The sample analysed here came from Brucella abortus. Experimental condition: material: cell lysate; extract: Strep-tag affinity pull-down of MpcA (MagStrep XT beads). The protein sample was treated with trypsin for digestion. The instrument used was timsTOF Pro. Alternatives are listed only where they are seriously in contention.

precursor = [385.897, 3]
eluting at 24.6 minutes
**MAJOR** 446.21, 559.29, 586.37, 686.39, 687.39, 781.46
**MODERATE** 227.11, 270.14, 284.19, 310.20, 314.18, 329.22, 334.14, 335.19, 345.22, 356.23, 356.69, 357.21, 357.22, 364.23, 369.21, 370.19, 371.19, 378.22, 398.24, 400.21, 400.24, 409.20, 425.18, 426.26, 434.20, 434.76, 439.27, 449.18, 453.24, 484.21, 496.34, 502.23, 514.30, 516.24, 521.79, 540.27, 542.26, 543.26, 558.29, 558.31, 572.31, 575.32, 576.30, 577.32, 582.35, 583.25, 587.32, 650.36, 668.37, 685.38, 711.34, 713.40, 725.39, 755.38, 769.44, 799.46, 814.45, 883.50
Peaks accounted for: [(329.22, "a3"), (357.21, "b3"), (400.24, "b8++"), (521.79, "y11++"), (540.27, "b6-H2O"), (558.29, "b6"), (668.37, "b7-H2O"), (686.39, "b7"), (781.46, "b8-H2O"), (799.46, "b8")]
Call: LKDSGGKLPAGL 0.90
Elemental formula: C51H90N14O16
Theoretical neutral mass: 1154.6659 Da
Share of listed intensity explained: 18%
Cleavages seen: 5 of 11
Protein match: DUF3597 domain-containing protein (BruAb2_0856, Q577D7)
Location: 119-130
Taxon: Brucella abortus
Measured neutral mass: 1154.669 Da